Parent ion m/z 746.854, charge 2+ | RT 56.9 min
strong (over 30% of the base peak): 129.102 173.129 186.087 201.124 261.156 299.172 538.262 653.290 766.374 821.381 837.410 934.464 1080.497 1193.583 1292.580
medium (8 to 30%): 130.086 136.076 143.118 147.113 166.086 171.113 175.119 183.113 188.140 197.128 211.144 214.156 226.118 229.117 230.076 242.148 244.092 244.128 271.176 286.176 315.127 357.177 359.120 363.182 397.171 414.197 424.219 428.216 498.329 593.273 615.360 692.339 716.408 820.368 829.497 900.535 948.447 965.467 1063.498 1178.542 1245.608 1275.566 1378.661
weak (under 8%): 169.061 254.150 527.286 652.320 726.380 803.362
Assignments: 175.12: y1 +R | 363.18: y3 +GM | 593.27: y5 +TE | 692.34: y6 +V | 821.38: y7 +E | 934.46: y8 +L | 1063.50: y9 +E | 1178.54: y10 +D | 1292.58: y11 +N | 201.12: b2 +TV | 1275.57: y11-17 | 183.11: b2-18 | 173.13: a2 | 359.12: int(NDE)
Ranking:
* TVNDELEVTEGMR (prob. 0.99)
PTMs: none
Theoretical neutral mass: 1491.6875 Da
Explained intensity: 28%
Cleavages seen: 9 of 12
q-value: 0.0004
Order not shown by the fragments: T1-V2, T9-E10, G11-M12
Likely also present: LGQLDQAIDNYNK, 2+, precursor 746.38. Ions: 147.11: y1 | 171.11: b2 | 261.16: y2 | 299.17: b3 | 424.22: y3 | 527.29: b5 | 538.26: y4 | 653.29: y5 | 726.38: b7 | 766.37: y6 | 837.41: y7 | 965.47: y8 | 1080.50: y9 | 1193.58: y10 | 1378.66: y12

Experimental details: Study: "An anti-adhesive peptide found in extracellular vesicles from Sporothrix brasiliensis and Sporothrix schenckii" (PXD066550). The sample was obtained from Sporothrix sp. Extracellular vesicles were isolated from two sporotrichosis agents, Sporothrix brasiliensis and Sporothrix schenckii, grown on solid medium, and their protein cargo was characterised by label-free proteomics to find shared and species-specific components. Three biological replicates per species were run, mostly in technical duplicate. enzyme=trypsin. The peptide ions were fragmented by HCD; the mass spectrometer was Orbitrap Exploris 480.